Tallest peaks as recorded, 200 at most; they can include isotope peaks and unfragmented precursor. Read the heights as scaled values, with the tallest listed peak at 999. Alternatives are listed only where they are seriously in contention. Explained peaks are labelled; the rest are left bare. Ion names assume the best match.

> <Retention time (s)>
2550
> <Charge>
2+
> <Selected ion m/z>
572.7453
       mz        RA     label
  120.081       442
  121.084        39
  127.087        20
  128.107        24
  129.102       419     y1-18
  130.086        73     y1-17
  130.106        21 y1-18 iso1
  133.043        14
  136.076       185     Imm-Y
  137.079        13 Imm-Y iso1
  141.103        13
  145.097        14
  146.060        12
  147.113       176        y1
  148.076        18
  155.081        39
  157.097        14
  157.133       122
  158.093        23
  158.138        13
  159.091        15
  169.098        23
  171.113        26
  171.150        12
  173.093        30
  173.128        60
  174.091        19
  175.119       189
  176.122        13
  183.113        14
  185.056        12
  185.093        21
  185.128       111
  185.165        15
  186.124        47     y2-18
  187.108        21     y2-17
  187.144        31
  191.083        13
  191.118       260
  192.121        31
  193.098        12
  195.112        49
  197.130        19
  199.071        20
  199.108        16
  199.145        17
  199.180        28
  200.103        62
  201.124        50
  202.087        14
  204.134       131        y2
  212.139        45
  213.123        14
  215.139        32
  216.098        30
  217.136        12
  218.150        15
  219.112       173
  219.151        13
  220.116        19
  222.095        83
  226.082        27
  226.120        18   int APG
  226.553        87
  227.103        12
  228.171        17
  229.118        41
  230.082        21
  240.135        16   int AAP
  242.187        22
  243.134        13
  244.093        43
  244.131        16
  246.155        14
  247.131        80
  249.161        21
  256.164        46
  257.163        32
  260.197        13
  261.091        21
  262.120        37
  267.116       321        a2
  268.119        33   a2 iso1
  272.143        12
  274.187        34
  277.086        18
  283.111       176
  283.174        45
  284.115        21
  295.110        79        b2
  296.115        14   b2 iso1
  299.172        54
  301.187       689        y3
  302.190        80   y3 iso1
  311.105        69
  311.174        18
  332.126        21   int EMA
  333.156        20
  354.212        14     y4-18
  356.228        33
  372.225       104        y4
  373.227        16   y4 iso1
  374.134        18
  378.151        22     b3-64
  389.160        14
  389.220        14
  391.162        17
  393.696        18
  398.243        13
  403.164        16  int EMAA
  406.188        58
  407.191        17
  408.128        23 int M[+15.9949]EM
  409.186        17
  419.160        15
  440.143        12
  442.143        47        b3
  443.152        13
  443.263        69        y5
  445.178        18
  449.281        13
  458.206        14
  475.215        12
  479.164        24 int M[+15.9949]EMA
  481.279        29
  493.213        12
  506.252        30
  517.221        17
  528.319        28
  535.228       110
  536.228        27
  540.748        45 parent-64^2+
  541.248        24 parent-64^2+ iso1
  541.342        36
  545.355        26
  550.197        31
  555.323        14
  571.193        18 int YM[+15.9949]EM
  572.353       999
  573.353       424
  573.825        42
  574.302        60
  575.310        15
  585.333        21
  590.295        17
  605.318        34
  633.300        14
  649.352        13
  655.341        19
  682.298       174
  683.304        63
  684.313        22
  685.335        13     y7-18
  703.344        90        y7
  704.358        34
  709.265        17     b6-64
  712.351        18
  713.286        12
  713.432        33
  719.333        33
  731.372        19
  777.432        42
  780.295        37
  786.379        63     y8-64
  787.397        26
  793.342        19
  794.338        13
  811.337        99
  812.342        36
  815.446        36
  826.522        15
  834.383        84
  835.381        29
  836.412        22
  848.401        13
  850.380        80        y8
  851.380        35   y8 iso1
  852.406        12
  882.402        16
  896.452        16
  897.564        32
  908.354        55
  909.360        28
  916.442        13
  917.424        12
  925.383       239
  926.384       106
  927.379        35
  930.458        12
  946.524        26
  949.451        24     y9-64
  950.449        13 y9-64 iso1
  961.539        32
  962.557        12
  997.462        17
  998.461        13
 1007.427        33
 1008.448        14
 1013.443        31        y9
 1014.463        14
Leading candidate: MYM[+15.9949]EMAAPGK 85%; or M[+15.9949]YMEMAAPGK 10%
Positional isomers that this scan does not fully resolve.
Modified residues: oxidation on M3; Molecular formula: C48H77N11O15S3; Theoretical neutral mass: 1143.4763 Da; Matched intensity: 30%; Cleavages seen: 8 of 9; Order not shown by the fragments: E4-M5
Probable co-eluting peptide: AFNEFEC[+57.0215]AR (2+), giving y1 175.119, b2 219.112, y2 246.155, b3 333.156, y3 406.188, y4 535.228, y5 682.298, y6 811.337, y7 925.383

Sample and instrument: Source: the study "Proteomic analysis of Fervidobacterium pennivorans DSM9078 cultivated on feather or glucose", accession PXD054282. Sampled organism(s): Fervidobacterium pennivorans DSM 9078. Conditions of this sample: strain: DSM 9078; genome: CP003260. Proteins were digested with trypsin. MS/MS acquired on Orbitrap Exploris 480.